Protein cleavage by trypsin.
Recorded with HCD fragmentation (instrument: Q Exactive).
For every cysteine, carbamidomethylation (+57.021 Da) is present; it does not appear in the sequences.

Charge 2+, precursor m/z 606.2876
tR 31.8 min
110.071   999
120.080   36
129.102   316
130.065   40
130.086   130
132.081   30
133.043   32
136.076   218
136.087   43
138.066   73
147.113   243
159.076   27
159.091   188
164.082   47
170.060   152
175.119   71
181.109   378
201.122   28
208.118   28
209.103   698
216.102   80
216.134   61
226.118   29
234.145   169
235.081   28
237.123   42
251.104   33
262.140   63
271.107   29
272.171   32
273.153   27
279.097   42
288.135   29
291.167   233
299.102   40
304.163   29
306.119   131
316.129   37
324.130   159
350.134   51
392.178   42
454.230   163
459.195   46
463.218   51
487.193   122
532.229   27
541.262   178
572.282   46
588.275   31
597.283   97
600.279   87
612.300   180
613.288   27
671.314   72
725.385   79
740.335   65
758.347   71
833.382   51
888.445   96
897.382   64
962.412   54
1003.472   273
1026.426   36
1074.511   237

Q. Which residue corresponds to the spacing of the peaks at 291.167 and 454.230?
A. A residue mass of 163.063, that of tyrosine (Y), matches the observed gap of 163.063.

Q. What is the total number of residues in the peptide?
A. A total of 11 residues.

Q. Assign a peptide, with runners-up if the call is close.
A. HADYIASYGSK
Match confidence: 0.99

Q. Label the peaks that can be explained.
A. 110.071 -> imm H, 129.102 -> y1-H2O, 130.086 -> y1-NH3, 136.076 -> imm Y, 147.113 -> y1, 159.076 -> int AS, 181.109 -> a2, 209.103 -> b2, 216.134 -> y2-H2O, 234.145 -> y2, 251.104 -> int SY, 273.153 -> y3-H2O, 279.097 -> int DY, 291.167 -> y3, 306.119 -> b3-H2O, 324.130 -> b3, 350.134 -> int ADY, 454.230 -> y4, 463.218 -> int ADYI, 487.193 -> b4, 541.262 -> y5, 572.282 -> a5, 597.283 -> precursor-H2O++, 600.279 -> b5, 612.300 -> y6, 671.314 -> b6, 725.385 -> y7, 740.335 -> b7-H2O, 758.347 -> b7, 888.445 -> y8, 1003.472 -> y9, 1074.511 -> y10

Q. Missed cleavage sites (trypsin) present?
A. No, none.

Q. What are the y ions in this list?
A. y1, y2, y3, y4, y5, y6, y7, y8, y9 and y10.

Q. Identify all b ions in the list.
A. b2, b3, b4, b5, b6 and b7.

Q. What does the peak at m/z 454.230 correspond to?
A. The ion y4 gives the peak at m/z 454.230; it corresponds to the last 4 residues (YGSK), charge 1+.